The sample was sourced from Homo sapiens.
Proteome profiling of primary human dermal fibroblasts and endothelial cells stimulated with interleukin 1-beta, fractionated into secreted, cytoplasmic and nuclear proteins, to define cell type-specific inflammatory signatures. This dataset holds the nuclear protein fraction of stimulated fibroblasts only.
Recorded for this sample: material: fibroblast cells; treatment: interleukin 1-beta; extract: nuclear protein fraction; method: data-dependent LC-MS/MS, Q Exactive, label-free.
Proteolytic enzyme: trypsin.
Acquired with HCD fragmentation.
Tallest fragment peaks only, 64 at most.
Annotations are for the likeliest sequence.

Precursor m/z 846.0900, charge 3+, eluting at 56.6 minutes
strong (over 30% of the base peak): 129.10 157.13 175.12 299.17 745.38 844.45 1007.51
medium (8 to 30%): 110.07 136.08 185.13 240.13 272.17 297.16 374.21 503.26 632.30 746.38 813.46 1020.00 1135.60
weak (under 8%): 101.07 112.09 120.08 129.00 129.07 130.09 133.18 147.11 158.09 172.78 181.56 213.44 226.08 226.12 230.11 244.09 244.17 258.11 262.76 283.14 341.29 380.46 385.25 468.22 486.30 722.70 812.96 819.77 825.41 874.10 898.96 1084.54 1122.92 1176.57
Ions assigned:
101.07	immonium Q
112.09	immonium R-NH3
136.08	immonium Y
157.13	a2+
158.09	y1-NH3+
175.12	y1+
185.13	b2+
230.11	int TQ
258.11	int QE
299.17	b3+
374.21	y3+
503.26	y4+
632.30	y5+
745.38	y6+
825.41	b8-H2O+
844.45	y7+
1007.51	y8+
1020.00	y17++
1135.60	y9+
1176.57	y20++
Candidate: AINAKDQ(+0.98)TEATQEKYVLEEAQR
Certainty: favoured
Alternative assignments: AINAKDQTEATQ(+0.98)EKYVLEEAQR [outside chance]
These differ only in where the modification sits.
Measured neutral mass: 2535.248 Da